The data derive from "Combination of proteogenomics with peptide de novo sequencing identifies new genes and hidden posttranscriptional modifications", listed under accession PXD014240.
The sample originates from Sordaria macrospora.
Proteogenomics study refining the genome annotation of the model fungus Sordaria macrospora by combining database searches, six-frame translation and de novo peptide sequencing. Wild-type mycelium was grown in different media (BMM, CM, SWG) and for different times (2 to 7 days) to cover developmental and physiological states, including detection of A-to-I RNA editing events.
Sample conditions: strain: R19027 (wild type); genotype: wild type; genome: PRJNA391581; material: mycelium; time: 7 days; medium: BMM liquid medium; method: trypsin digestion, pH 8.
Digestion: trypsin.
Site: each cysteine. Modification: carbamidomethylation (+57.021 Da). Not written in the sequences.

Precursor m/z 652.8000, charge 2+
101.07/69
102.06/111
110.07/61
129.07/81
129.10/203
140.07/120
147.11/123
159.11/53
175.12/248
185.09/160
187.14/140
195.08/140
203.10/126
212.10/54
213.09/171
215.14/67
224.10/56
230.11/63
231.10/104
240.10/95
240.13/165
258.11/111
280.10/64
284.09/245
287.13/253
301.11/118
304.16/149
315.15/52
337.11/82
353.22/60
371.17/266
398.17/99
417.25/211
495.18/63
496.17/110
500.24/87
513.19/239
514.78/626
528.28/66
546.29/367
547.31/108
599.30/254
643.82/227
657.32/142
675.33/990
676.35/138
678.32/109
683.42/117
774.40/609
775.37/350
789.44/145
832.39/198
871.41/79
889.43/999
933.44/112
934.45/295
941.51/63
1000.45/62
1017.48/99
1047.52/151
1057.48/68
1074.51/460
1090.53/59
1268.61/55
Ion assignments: y1 +R (175.12), y2 +E (304.16), y3 +L (417.25), y4 +E (546.29), y5 +E (675.33), y6 +V (774.40), y7 +D (889.43), y8 +Q (1017.48), y9 +G (1074.51), b2 +ET (231.10), y2-NH3 (287.13), y4-H2O (528.28), y5-H2O (657.32), y7-H2O (871.41), y8-NH3 (1000.45), y8-H2O 2+ (500.24), y9-NH3 (1057.48), b2-H2O (213.09), b4-H2O (398.17), b5-H2O (513.19), a1 (102.06), a2 (203.10), int(GQD) (301.11), imm(Q) (101.07)
First choice: ETGQDVEELER, probability 0.99
Chemical formula: C52H85N15O24
Calculated monoisotopic mass: 1303.5892 Da
Matched intensity: 51%
Observed mass: 1303.585 Da
Stretches of unproven order: E1-T2